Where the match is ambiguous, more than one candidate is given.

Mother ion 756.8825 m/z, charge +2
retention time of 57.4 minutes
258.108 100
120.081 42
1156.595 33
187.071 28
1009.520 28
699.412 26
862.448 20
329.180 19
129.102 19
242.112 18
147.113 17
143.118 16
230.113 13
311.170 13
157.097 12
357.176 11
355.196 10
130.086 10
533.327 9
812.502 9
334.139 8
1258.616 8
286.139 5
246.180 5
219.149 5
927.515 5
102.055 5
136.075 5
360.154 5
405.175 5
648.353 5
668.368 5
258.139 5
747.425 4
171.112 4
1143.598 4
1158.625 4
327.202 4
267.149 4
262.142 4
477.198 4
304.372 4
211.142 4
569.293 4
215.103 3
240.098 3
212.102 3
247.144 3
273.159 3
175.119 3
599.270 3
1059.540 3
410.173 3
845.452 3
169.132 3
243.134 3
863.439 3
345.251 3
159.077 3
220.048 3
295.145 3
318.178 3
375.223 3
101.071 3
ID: ADAVFFDVDSTVVK (prob. 99%)
Modifications: none | Molecular formula: C69H105N15O23 | Monoisotopic mass: 1511.7508 Da | Precursor mass error: -0.2 ppm | Bonds covered: 11 of 13 | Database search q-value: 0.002 | Order not shown by the fragments: A1-D2, S10-T11
Explained peaks: 120.08 [imm F], 129.10 [y1-H2O], 130.09 [y1-NH3], 143.12 [int AV-CO], 147.11 [y1], 159.08 [a2], 171.11 [int AV], 187.07 [b2], 215.10 [int DV], 219.15 [int VF-CO], 230.11 [a3], 240.10 [b3-H2O], 246.18 [y2], 247.14 [int VF], 258.11 [b3], 267.15 [int FF-CO], 286.14 [int DAV], 295.15 [int FF], 318.18 [int AVF], 329.18 [a4], 345.25 [y3], 357.18 [b4], 410.17 [int FFD], 477.20 [int FDVD], 533.33 [y5], 648.35 [y6], 747.43 [y7], 862.45 [y8], 1009.52 [y9], 1156.60 [y10]

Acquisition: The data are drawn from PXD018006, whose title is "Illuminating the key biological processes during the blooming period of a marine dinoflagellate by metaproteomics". Species: Prorocentrum donghaiense. The sample: material: cells (field phytoplankton); setting: coastal sea, dinoflagellate bloom area; extract: tryptic peptides, high-pH reversed-phase fraction. Digestion enzyme: trypsin. Recorded with HCD fragmentation (instrument: Q Exactive HF).